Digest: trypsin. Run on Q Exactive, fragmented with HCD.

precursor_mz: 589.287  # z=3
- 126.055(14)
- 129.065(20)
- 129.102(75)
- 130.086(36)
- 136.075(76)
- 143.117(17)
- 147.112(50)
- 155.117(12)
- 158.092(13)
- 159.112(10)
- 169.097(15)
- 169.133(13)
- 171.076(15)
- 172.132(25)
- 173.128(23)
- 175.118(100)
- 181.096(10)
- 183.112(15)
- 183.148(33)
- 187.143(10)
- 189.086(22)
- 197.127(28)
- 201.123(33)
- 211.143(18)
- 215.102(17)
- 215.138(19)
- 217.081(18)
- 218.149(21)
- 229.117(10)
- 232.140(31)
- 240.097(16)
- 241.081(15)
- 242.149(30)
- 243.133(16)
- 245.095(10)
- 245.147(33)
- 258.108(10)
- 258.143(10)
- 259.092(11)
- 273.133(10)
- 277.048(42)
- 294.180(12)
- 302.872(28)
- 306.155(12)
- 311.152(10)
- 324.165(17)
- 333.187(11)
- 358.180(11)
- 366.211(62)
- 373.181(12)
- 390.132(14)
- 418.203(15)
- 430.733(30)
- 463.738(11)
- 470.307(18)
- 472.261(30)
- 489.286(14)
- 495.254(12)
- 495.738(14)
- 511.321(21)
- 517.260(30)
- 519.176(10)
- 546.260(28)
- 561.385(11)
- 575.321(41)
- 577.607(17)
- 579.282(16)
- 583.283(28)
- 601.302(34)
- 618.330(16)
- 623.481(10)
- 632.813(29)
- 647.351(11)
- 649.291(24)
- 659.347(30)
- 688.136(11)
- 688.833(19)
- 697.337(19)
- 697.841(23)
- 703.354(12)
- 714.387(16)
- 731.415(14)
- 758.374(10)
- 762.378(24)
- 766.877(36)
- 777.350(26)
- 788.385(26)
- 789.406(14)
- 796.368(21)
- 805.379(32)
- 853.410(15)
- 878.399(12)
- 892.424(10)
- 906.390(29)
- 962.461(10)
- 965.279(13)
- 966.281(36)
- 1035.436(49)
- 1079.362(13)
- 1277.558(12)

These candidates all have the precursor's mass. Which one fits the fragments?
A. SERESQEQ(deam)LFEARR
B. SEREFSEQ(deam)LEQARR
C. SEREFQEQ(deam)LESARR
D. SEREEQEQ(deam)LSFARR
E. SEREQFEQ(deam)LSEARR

(C)
The matched b and y ions number 6 for A, 8 for B, 18 for C, 6 for D and 14 for E.

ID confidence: almost certain
Matched peaks: 175.12 = y1, 366.21 = y6^2, 1035.44 = b8, 766.88 = y12-17^2, 601.30 = y5-17, 245.15 = y4^2, 430.73 = y7^2, 517.26 = y12^3, 472.26 = y4-17, 632.81 = y10^2, 906.39 = b7, 583.28 = precursor-18^3, 777.35 = b6, 649.29 = b5, 697.84 = y11^2+i, 189.09 = a2, 796.37 = b13^2, 697.34 = y11^2, 217.08 = b2, 714.39 = y6-17, 618.33 = y5, 489.29 = y4, 731.42 = y6, 158.09 = y1-17, 495.25 = y8^2, 878.40 = a7, 1277.56 = b10, 373.18 = b3